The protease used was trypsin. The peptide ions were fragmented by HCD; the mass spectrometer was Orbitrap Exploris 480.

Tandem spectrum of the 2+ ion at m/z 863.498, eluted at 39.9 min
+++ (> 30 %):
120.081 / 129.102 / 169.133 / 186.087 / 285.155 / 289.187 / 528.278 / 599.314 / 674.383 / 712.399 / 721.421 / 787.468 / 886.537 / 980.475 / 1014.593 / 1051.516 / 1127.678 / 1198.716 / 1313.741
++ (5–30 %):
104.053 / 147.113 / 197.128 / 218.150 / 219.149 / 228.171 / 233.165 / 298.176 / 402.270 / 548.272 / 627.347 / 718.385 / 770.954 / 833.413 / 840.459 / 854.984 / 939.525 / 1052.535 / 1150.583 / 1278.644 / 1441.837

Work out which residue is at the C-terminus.
Lysine [K].

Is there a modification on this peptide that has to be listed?
No, nothing to report.

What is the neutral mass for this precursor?
1724.981 Da, found by subtracting 1.00728 from the m/z and multiplying the difference by 2.

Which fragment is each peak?
y1: 147.11
y2: 218.15
y3: 289.19
y4: 402.27
y7: 674.38
y8: 787.47
y9: 886.54
y10: 1014.59
y11: 1127.68
y12: 1198.72
y13: 1313.74
y14: 1441.84
y14++: 721.42
y15++: 770.95
b2: 186.09
b3: 285.16
b5: 528.28
b6: 599.31
b7: 712.40
b8: 840.46
b9: 939.53
b12++: 627.35
y1-H2O: 129.10
parent-NH3++: 854.98
internal VK: 228.17

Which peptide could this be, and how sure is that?
ANVKDALQVLNSALAAK
Posterior probability: 99%

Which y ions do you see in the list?
y1, y2, y3, y4, y7, y8, y9, y10, y11, y12, y13, y14 and y15.

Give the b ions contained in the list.
b2, b3, b5, b6, b7, b8, b9 and b12.